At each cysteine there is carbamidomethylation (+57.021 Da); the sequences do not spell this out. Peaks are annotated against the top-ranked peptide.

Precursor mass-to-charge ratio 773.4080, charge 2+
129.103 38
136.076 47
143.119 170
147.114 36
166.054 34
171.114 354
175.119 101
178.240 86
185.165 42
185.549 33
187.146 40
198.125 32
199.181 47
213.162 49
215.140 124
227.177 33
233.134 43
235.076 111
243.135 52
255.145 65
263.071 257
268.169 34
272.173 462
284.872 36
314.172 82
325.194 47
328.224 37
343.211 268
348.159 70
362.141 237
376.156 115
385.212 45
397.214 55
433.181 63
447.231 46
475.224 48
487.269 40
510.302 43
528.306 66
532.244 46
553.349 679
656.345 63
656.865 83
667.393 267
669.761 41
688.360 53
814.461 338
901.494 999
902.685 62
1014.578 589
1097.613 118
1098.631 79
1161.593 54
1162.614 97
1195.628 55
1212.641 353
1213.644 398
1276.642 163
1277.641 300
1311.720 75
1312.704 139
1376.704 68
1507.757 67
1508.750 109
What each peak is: 175.119 (y1 +R) | 272.173 (y2 +P) | 343.211 (y3 +A) | 553.349 (y5 +PI) | 667.393 (y6 +N) | 814.461 (y7 +F) | 901.494 (y8 +S) | 1014.578 (y9 +I) | 1276.642 (y11 +N[Deamidated]M[Oxidation]) | 688.360 (y12^2+ +V) | 171.114 (b2 +AV) | 385.212 (b4 +VN[Deamidated]) | 532.244 (b5 +M[Oxidation]) | 255.145 (y2-NH3) | 1097.613 (y10-CH4SO) | 1212.641 (y11-CH4SO) | 1311.720 (y12-CH4SO) | 143.119 (a2) | 235.076 (int(N[Deamidated]M[Oxidation]-CO)) | 263.071 (int(N[Deamidated]M[Oxidation])) | 314.172 (int(VVN[Deamidated])) | 348.159 (int(M[Oxidation]IS)) | 362.141 (int(VN[Deamidated]M[Oxidation])) | 376.156 (int(N[Deamidated]M[Oxidation]I)) | 475.224 (int(VN[Deamidated]M[Oxidation]I)) | 1213.644 (y11-CH4SO isotope)
Peptide candidates:
- AVVN[Deamidated]M[Oxidation]ISFNPIAPR (prob. 99%)
Modifications: deamidation on N4 and oxidation on M5
Theoretical neutral mass: 1544.8021 Da
Share of listed intensity explained: 73%
Cleavages seen: 11 of 13
Residues whose order the peaks leave open: A1-V2, P10-I11

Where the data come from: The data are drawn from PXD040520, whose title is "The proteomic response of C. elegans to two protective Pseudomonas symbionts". Origin (species): Caenorhabditis elegans. Recorded for this sample: material: whole body; genotype: wild type; treatment: Pseudomonas lurida MYb11; time: 12 h post L4 (young adult); medium: peptone-free medium plates. Digestion enzyme: trypsin. MS2 spectra: HCD, acquired on Orbitrap Fusion Lumos.